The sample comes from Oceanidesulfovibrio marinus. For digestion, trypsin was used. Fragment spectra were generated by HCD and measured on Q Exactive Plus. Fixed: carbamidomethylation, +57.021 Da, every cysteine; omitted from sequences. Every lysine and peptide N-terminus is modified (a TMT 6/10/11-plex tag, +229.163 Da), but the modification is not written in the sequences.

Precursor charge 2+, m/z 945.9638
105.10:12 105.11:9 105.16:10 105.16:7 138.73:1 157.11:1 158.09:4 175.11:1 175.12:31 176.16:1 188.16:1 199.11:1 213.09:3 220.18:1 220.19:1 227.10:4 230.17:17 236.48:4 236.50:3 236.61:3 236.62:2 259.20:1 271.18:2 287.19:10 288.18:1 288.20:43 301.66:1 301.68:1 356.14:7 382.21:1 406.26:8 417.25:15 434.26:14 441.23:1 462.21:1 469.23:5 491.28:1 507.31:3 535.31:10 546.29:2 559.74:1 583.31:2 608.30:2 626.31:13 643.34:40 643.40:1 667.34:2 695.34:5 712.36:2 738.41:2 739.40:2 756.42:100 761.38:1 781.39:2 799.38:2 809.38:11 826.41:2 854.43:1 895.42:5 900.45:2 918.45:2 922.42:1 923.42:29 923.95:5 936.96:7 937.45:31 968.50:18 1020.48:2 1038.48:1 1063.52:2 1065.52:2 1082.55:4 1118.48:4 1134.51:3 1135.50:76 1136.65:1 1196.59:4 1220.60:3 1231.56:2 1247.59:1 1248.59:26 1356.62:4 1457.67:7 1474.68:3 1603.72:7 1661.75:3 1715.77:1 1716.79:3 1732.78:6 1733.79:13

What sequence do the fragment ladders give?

Precursor m/z 945.9638, charge 2+, neutral mass 1889.913 Da.

y ions in order from the C-terminus, measured from water plus a proton (19.018):
y1 175.12: +156.10 = R
y2 288.20: +113.08 = L/I
y3 417.25: +129.05 = E
y4 546.29: +129.04 = E
y5 643.34: +97.05 = P
y6 756.42: +113.08 = L/I
y8 968.50: +212.08 = a gap consistent with D + P
y9 1082.55: +114.05 = N
y10 1196.59: +114.04 = N
y11 1356.62: +160.03 = C(+57.02)
y12 1457.67: +101.05 = T
Remainder from the last y ion to MH+: 433.25 = a gap consistent with F + G, after taking off the terminal +229.16

b ions: N-terminus first, starting mass one proton (1.007):
b1 287.19: +286.18 = G with the terminal +229.16
b2 434.26: +147.07 = F
b3 535.31: +101.05 = T
b4 695.34: +160.03 = C(+57.02)
b5 809.38: +114.04 = N
b6 923.42: +114.04 = N
b7 1020.48: +97.06 = P
b8 1135.50: +115.02 = D
b9 1248.59: +113.09 = L/I
b11 1474.68: +226.09 = a gap consistent with E + P
b12 1603.72: +129.04 = E
b13 1716.79: +113.07 = L/I
The whole peptide (MH+ - H2O) lies 156.12 above the last b ion, matching R

Record: peptide GFTCNNPDIPEELR, matched; mass 1889.914 Da, calculated. Caveat: nothing in these steps tells L from I.

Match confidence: almost certain
Ion assignments: y1-H2O = 157.11; y1-NH3 = 158.09; y1 = 175.12; internal PE-CO = 199.11; internal PD = 213.09; internal PE = 227.10; whole tag = 230.17; a1 = 259.20; y2-NH3 = 271.18; b1 = 287.19; y2 = 288.20; internal PEE = 356.14; a2 = 406.26; y3 = 417.25; b2 = 434.26; internal IPEE = 469.23; a3 = 507.31; b3 = 535.31; y4 = 546.29; y5-NH3 = 626.31; y5 = 643.34; a4 = 667.34; b4 = 695.34; y6-H2O = 738.41; y6-NH3 = 739.40; y6 = 756.42; a5 = 781.39; b5 = 809.38; y7-NH3 = 854.43; a6 = 895.42; b6 = 923.42; precursor-H2O++ = 936.96; precursor-NH3++ = 937.45; y8 = 968.50; b7 = 1020.48; y9-NH3 = 1065.52; y9 = 1082.55; b8-NH3 = 1118.48; b8 = 1135.50; y10 = 1196.59; a9 = 1220.60; b9-NH3 = 1231.56; b9 = 1248.59; y11 = 1356.62; y12 = 1457.67; b11 = 1474.68; b12 = 1603.72; b13 = 1716.79